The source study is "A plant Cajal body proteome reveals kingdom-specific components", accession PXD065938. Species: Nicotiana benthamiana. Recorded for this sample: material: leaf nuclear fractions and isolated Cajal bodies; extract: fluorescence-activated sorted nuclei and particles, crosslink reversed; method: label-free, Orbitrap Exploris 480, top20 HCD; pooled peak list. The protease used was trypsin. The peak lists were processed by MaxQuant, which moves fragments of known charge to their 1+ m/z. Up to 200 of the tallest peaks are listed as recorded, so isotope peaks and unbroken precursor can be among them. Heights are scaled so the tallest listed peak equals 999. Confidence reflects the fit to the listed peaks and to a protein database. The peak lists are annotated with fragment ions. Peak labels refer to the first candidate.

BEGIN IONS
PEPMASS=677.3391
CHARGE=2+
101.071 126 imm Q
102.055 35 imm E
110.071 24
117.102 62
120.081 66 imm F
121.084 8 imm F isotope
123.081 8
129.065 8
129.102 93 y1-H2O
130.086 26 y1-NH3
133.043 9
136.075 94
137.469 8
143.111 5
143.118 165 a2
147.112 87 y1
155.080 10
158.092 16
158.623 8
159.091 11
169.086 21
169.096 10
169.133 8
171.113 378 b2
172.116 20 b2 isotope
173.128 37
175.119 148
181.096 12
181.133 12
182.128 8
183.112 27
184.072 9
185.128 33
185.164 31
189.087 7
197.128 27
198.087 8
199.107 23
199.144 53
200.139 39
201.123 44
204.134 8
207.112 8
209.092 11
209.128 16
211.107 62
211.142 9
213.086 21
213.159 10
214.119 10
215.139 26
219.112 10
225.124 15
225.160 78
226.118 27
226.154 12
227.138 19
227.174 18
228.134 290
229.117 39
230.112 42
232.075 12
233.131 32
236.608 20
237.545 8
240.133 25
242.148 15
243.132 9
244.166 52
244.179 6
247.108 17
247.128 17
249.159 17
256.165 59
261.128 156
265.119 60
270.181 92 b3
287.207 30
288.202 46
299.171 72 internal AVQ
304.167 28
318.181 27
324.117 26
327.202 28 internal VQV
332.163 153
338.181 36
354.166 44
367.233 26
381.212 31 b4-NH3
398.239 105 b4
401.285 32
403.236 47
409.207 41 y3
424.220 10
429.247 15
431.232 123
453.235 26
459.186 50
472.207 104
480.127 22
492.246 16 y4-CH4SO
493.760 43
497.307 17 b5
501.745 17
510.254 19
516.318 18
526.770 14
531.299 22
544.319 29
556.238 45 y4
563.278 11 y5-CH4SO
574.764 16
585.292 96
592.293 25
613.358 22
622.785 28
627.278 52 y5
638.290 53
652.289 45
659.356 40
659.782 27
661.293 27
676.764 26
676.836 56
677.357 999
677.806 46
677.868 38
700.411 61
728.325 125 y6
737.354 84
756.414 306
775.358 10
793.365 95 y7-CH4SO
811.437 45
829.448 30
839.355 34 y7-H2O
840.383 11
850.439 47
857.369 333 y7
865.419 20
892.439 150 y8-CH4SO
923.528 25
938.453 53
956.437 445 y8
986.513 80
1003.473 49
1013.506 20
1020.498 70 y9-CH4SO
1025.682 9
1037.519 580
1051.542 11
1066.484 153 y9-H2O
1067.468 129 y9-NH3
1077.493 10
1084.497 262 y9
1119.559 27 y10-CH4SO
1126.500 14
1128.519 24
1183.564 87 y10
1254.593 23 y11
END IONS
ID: VAVQVETAM(+15.99)FDK (almost certain)
PTMs: oxidation on M9 | Chemical formula: C59H96N14O20S | Intensity explained: 36% | Observed mass: 1352.664 Da